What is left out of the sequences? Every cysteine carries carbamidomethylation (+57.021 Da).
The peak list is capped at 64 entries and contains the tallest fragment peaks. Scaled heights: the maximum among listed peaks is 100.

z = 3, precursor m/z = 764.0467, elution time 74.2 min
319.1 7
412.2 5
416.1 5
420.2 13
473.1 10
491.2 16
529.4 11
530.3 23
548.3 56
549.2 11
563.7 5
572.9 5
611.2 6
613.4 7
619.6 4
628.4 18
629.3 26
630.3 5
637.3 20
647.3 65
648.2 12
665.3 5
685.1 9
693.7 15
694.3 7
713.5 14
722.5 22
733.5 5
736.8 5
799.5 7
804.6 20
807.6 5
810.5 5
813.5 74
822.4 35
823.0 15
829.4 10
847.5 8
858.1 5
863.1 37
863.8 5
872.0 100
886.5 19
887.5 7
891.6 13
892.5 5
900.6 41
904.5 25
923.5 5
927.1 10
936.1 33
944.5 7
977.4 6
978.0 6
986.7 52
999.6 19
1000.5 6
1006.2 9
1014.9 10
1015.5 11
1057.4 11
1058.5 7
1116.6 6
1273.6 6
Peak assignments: 319.1 [y3], 420.2 [y4], 491.2 [y5], 548.3 [y6], 647.3 [y7], 847.5 [y9], 904.5 [y10], 944.5 [b9], 1057.4 [b10], 529.4 [b10^2], 572.9 [b11^2], 1273.6 [b12], 637.3 [b12^2], 693.7 [b13^2], 722.5 [b14^2], 822.4 [b16^2], 872.0 [b17^2], 900.6 [b18^2], 936.1 [b19^2], 986.7 [b20^2], 1014.9 [b21^2], 530.3 [y6-H2O], 629.3 [y7-H2O], 829.4 [y9-H2O], 886.5 [y10-H2O], 628.4 [b12-H2O^2], 713.5 [b14-H2O^2], 813.5 [b16-H2O^2], 863.1 [b17-H2O^2], 891.6 [b18-H2O^2], 927.1 [b19-H2O^2], 1006.2 [b21-H2O^2], 549.2 [y6 M+1], 648.2 [y7 M+1]
Ranking:
  RTEGAEADNISEIGSIVGATGSR - very strong, 99%
PTMs: none
Chemical formula: C92H156N30O38
Calculated monoisotopic mass: 2289.1197 Da
Precursor error: -0.6 ppm
Bonds covered: 12 of 22
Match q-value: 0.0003
Source protein: Transcription termination/antitermination protein NusA (nusA, Q5ZZV4)
Position in protein: 267-289

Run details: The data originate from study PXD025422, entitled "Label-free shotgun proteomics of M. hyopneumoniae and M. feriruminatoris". Species in the dataset: Mesomycoplasma hyopneumoniae 232 and Mycoplasma feriruminatoris. Sample conditions: strain: 232; material: cells; medium: Hayflick medium without glucose with 0.5% sodium pyruvate; time: 48 h growth. Proteolytic enzyme: trypsin. MS2 spectra: CID, acquired on LTQ Orbitrap Velos. The fragment scans are low resolution (about ±0.5 m/z).